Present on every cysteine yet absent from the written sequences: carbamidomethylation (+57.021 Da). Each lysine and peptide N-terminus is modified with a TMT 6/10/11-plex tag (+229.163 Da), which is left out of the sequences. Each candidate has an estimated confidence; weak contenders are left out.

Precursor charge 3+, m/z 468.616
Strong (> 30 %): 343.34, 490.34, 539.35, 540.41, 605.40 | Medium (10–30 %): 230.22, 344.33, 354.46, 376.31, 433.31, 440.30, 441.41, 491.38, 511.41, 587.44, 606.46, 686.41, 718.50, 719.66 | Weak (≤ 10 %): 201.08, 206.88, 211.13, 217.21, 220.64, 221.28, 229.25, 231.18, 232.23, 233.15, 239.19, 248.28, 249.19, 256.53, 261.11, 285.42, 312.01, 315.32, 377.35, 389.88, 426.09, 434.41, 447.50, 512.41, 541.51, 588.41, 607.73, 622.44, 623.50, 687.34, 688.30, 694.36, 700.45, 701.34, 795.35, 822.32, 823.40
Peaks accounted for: 376.31 (y1 +K); 433.31 (y2 +G); 490.34 (y3 +G); 605.40 (y4 +D); 718.50 (y5 +L); 343.34 (b1 +L); 440.30 (b2 +P); 539.35 (b3 +V); 686.41 (b4 +M(+15.99)); 700.45 (y5-H2O); 315.32 (a1); 511.41 (a3); 377.35 (y1 isotope); 434.41 (y2 isotope); 491.38 (y3 isotope); 540.41 (b3 isotope); 606.46 (y4 isotope); 687.34 (b4 isotope)
First choice: LPVM(+15.99)LDGGK 99%
Modified residues: oxidation on M4 | Molecular formula: C57[13C]8H112N12[15N]2O17S | Bond coverage: 8 of 8 | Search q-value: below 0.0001 | From protein: Mucin-2 (Fcgbp, E9Q9C6) | Protein positions: 922-930 | Protein's organism: Mus musculus | Measured neutral mass: 1402.826 Da

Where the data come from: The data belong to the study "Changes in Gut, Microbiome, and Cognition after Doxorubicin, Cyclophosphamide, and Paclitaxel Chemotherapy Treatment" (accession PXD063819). The sample comes from Mus musculus. Proteins were digested with trypsin. Measurements were performed with Orbitrap Eclipse as the instrument. Low-resolution MS/MS; allow 0.5 m/z on fragment masses.